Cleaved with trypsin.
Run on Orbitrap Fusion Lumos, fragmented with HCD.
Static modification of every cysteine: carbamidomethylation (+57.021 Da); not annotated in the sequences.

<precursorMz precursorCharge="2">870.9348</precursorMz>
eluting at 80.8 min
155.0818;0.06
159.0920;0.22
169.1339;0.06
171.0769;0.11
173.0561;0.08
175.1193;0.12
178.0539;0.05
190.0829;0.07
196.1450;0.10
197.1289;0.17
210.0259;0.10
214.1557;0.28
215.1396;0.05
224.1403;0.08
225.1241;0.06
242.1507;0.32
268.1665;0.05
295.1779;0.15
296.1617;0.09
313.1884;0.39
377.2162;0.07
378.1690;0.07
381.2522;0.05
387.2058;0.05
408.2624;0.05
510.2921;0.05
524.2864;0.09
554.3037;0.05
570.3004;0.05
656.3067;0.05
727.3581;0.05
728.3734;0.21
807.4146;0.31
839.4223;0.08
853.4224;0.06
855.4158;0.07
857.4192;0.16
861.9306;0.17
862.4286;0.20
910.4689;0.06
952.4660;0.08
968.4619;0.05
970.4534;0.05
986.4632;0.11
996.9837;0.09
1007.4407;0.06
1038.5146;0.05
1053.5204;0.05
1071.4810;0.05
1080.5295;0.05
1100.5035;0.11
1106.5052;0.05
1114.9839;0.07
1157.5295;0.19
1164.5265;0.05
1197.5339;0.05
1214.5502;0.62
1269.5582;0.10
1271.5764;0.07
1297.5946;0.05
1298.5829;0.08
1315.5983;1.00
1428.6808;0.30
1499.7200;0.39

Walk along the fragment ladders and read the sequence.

The precursor ion (m/z 870.9348, charge 2+) has a neutral mass of 1739.855 Da.

y series (read from the C-terminus; start 19.018, water plus a proton):
y1 175.1193: +156.1015 = R
y3 377.2162: +202.0969 = perhaps A + M, or T + T (order unknown)
y4 524.2864: +147.0702 = F
y6 728.3734: +204.0870 = perhaps F + G (order unknown)
y7 857.4192: +129.0458 = E
y8 986.4632: +129.0440 = E
y9 1100.5035: +114.0403 = N
y10 1157.5295: +57.0260 = G
y11 1214.5502: +57.0207 = G
y12 1315.5983: +101.0481 = T
y13 1428.6808: +113.0825 = L/I
y14 1499.7200: +71.0392 = A
The whole peptide (MH+) lies 241.14 above the last y ion, matching perhaps L/I + Q (order unknown)

b ladder from the N-terminus, baseline proton = 1.007:
b2 242.1507: +241.1434 = perhaps L/I + Q (order unknown)
b3 313.1884: +71.0377 = A

Sequence with mass gaps: [241.1434]ALTGGNEE[204.0870]F[202.0969]R. Leu and Ile weigh the same, so both are written L.

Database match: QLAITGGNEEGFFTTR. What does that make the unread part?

- QL: calculated 241.143, observed 241.1434
- GF: calculated 204.090, observed 204.0870
- TT: calculated 202.095, observed 202.0969
The whole peptide comes to 1739.848 Da, against 1739.855 measured.

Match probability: 0.99
Peak identities: 175.1193 is y1; 197.1289 is internal IT-H2O; 214.1557 is a2; 215.1396 is internal IT; 224.1403 is b2-H2O; 225.1241 is b2-NH3; 242.1507 is b2; 295.1779 is b3-H2O; 296.1617 is b3-NH3; 313.1884 is b3; 377.2162 is y3; 408.2624 is b4-H2O; 510.2921 is b5-NH3; 524.2864 is y4; 728.3734 is y6; 857.4192 is y7; 861.9306 is precursor-H2O^2; 862.4286 is precursor-NH3^2; 986.4632 is y8; 1100.5035 is y9; 1157.5295 is y10; 1214.5502 is y11; 1297.5946 is y12-H2O; 1315.5983 is y12; 1428.6808 is y13; 1499.7200 is y14